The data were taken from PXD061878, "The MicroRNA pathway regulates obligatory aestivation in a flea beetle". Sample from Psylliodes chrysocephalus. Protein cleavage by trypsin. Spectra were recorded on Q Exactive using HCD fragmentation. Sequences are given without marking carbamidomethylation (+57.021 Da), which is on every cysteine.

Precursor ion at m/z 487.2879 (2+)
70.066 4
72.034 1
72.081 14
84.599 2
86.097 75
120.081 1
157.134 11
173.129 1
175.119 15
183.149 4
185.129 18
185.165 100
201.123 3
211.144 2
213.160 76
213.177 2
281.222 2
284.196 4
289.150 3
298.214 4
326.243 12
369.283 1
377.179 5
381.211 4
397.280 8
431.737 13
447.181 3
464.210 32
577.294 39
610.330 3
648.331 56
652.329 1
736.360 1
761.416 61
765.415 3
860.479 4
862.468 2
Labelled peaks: 72.081 is imm(V) | 86.097 is imm(L/I) | 157.134 is int IA-CO | 173.129 is int IS-CO | 175.119 is y1 | 185.129 is int IA | 185.165 is a2 | 201.123 is int IS | 213.160 is b2 | 284.196 is int VIA | 289.150 is y5^2 | 298.214 is int IAI | 326.243 is b3 | 369.283 is a4 | 377.179 is y3 | 381.211 is y7^2 | 397.280 is b4 | 447.181 is y4-NH3 | 464.210 is y4 | 577.294 is y5 | 648.331 is y6 | 761.416 is y7 | 860.479 is y8
Rank 1: LVIAISSDR
Conf.: almost certain
PTMs: none; Molecular formula: C42H76N12O14; Calculated monoisotopic mass: 972.5604 Da; Error: +0.9 ppm; Matched intensity: 93%; Source protein: ATP synthase subunit gamma (PSYICH_LOCUS10822, A0A9P0D5V1); Location: 94-102; Residues whose order the peaks leave open: S7-D8